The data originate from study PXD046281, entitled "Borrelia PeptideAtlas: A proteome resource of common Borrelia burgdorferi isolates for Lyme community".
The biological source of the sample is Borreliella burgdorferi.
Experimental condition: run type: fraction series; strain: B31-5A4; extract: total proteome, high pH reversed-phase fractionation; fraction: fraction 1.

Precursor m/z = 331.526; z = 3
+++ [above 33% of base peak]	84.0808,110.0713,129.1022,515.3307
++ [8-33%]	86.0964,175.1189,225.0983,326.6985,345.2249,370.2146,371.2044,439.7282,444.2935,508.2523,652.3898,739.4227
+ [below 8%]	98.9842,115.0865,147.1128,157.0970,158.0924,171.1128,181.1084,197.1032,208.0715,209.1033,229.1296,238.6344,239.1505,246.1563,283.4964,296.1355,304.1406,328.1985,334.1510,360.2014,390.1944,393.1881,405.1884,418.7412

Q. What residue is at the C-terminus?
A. Arginine, R.

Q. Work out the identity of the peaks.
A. 515.3307: y5 | 110.0713: imm. H | 86.0964: imm. L/I | 326.6985: y6++ | 175.1189: y1 | 345.2249: y3 | 652.3898: y6 | 158.0924: y1-NH3 | 328.1985: y3-NH3

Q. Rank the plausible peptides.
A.
1. (+42.01)-GLQHIGGIR - near certain, 99%

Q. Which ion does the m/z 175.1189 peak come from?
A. m/z 175.1189, ion y1, the last residue (R), charge 1+.

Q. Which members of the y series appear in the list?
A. y1, y3, y5 and y6.